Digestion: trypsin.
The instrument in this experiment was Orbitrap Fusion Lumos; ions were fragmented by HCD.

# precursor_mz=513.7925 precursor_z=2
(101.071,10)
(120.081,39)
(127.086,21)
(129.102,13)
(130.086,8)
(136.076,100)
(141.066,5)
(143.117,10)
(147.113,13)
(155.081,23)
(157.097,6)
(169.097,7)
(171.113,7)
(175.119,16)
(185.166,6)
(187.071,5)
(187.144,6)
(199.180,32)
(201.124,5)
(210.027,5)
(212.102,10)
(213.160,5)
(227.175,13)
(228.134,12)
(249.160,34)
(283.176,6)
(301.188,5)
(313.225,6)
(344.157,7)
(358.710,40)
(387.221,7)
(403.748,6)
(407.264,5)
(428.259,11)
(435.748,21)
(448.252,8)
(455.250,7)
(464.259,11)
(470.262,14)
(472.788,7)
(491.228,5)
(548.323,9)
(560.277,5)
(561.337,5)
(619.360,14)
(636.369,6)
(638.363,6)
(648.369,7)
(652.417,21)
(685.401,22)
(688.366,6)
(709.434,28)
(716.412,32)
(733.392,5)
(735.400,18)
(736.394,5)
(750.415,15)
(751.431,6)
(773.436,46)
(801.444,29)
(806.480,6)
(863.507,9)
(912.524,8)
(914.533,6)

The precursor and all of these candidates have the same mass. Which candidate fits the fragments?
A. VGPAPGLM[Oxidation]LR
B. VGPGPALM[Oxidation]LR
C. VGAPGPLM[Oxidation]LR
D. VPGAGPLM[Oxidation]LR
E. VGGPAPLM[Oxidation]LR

B
b and y ions with a match: 7 for A, 10 for B, 6 for C, 5 for D and 7 for E.

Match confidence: confident
Interpreted peaks: 129.102 = a2, 157.097 = b2, 175.119 = y1, 212.102 = GPG internal, 358.710 = y6²⁺, 387.221 = y7²⁺, 403.748 = y8-CH4SO²⁺, 435.748 = y8²⁺, 464.259 = y9²⁺, 548.323 = y4, 619.360 = y5, 652.417 = y6-CH4SO, 709.434 = y7-CH4SO, 716.412 = y6, 773.436 = y7, 863.507 = y9-CH4SO